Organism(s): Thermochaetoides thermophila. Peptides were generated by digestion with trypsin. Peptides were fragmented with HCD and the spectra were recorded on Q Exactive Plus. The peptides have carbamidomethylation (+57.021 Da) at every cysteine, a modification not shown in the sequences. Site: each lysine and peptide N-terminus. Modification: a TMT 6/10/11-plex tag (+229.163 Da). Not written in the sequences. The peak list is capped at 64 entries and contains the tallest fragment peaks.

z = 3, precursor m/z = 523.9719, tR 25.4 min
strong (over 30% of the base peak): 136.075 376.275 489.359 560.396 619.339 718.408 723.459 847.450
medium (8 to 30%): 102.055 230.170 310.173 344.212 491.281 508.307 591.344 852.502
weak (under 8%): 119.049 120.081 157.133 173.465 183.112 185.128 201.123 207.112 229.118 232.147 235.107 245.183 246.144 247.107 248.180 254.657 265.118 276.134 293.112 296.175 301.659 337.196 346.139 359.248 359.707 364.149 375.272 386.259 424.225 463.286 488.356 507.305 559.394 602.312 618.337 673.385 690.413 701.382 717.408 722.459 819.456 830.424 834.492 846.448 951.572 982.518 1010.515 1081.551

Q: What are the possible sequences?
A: NFQVEYALK, probability 99%

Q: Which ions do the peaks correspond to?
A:
| m/z | ion |
|---|---|
| 102.06 | immonium E |
| 120.08 | immonium F |
| 136.08 | immonium Y |
| 157.13 | int(AL-CO) |
| 185.13 | int(AL) |
| 201.12 | int(VE-CO) |
| 207.11 | int(YA-CO) |
| 229.12 | int(VE) |
| 230.17 | whole tag |
| 235.11 | int(YA) |
| 245.18 | y2++ |
| 265.12 | int(EY-CO) |
| 276.13 | int(FQ) |
| 293.11 | int(EY) |
| 344.21 | b1 |
| 346.14 | int(EYA-H2O) |
| 359.25 | y1-NH3 |
| 364.15 | int(EYA) |
| 376.28 | y1 |
| 463.29 | a2 |
| 489.36 | y2 |
| 491.28 | b2 |
| 560.40 | y3 |
| 591.34 | a3 |
| 602.31 | b3-NH3 |
| 619.34 | b3 |
| 690.41 | a4 |
| 701.38 | b4-NH3 |
| 718.41 | b4 |
| 723.46 | y4 |
| 819.46 | a5 |
| 830.42 | b5-NH3 |
| 834.49 | y5-H2O |
| 847.45 | b5 |
| 852.50 | y5 |
| 951.57 | y6 |
| 982.52 | a6 |
| 1010.52 | b6 |
| 1081.55 | b7 |

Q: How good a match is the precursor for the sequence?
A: Theoretical m/z = 523.9729, thus error = -1.9 ppm.

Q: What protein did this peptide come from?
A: Proteasome subunit alpha type (CTHT_0059300, G0SD84, Chaetomium thermophilum), residues 21 to 29.

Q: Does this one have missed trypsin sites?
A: There are none.